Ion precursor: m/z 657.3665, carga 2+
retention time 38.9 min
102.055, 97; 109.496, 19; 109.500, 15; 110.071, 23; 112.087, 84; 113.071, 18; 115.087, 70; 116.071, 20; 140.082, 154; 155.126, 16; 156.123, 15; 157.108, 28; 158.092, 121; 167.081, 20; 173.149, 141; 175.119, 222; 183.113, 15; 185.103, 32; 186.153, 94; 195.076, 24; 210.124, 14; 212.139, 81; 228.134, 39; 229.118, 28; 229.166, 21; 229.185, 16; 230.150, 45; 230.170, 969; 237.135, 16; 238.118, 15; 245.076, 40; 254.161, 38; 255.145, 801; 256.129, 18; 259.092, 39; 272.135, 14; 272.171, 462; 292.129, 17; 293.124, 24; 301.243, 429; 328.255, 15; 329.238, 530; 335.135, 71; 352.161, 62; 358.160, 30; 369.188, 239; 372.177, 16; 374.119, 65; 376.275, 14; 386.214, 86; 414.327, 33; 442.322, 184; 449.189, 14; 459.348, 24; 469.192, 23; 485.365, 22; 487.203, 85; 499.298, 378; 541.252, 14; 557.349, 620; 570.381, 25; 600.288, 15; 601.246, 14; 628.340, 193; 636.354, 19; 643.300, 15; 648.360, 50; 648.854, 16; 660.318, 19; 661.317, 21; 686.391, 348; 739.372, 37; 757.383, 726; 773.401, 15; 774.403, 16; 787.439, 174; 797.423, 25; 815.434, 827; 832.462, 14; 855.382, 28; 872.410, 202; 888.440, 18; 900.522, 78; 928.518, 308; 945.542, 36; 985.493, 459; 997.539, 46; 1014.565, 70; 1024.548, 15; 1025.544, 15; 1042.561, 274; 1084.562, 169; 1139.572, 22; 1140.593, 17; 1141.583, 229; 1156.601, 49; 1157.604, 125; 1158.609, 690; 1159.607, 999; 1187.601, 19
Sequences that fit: {"[TMT6plex]-VIDEELNPR": "99%"}
PTMs: a TMT 6/10/11-plex tag on the N-terminus; Formula: C54[13C]4H97N14[15N]O19; Theoretical neutral mass: 1312.7190 Da; Cleavages seen: 8 of 8; Source protein: Extended synaptotagmin-1 (Esyt1, A6KSE8); Observed mass: 1312.718 Da; Order not fixed by the main ion series: none
Assigned peaks: imm(E) 102.055 | imm(R-NH3) 112.087 | y1-H2O 157.108 | y1-NH3 158.092 | y1 175.119 | int(LN) 228.134 | int(ID) 229.118 | cleaved tag 230.170 | int(DE) 245.076 | y2-H2O 254.161 | y2-NH3 255.145 | int(EE) 259.092 | y2 272.171 | a1 301.243 | b1 329.238 | int(IDE) 358.160 | y3-NH3 369.188 | int(EEL) 372.177 | int(DEE) 374.119 | y3 386.214 | a2 414.327 | b2 442.322 | int(IDEE) 487.203 | y4 499.298 | b3 557.349 | y5 628.340 | parent-H2O(2+) 648.360 | parent-NH3(2+) 648.854 | b4 686.391 | y6-H2O 739.372 | y6 757.383 | a5 787.439 | b5-H2O 797.423 | b5 815.434 | y7-NH3 855.382 | y7 872.410 | a6 900.522 | b6 928.518 | y8 985.493 | a7 1014.565 | b7-H2O 1024.548 | b7-H2O iso1 1025.544 | b7 1042.561

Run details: The sample derives from Rattus norvegicus. Digestion enzyme: trypsin. These are HCD spectra acquired on Q Exactive.